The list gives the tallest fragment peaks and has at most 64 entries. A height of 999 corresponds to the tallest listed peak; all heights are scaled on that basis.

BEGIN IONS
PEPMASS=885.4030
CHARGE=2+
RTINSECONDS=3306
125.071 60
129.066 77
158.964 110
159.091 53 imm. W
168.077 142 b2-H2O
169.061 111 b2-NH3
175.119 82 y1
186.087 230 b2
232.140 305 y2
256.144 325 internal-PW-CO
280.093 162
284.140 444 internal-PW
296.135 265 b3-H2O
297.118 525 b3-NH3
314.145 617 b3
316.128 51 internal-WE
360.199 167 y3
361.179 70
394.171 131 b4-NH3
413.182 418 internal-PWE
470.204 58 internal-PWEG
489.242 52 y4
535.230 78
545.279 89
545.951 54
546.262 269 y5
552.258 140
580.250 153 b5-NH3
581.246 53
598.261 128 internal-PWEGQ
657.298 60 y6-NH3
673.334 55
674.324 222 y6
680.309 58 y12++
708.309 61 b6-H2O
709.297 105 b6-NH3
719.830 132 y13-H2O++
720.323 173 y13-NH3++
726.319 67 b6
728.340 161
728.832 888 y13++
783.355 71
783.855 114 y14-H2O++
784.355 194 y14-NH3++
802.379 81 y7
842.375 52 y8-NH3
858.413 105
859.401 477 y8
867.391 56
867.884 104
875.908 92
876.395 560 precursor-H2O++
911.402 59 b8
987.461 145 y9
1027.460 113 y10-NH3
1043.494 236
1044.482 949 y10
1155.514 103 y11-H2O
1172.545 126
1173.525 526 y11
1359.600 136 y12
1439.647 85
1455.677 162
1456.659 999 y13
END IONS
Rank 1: QGQPWEGQGQQGQ(deam)QGR (confidence 0.75) / QGQPWEGQGQQGQQ(deam)GR (confidence 0.20)
The doubt is over which residue is modified.
Observed mass: 1768.791 Da

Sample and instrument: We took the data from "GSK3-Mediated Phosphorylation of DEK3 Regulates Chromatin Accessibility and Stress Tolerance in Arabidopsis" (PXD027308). Source species: Arabidopsis thaliana. Sample details: material: seedling nuclei; time: 10 days old; genotype: DEK3 T313D-GFP (phospho-mimic); treatment: GFP immunoprecipitation; extract: anti-GFP pull-down of cross-linked nuclear extract. Proteins were cut into peptides with trypsin. Instrument = Q Exactive; fragmentation = HCD.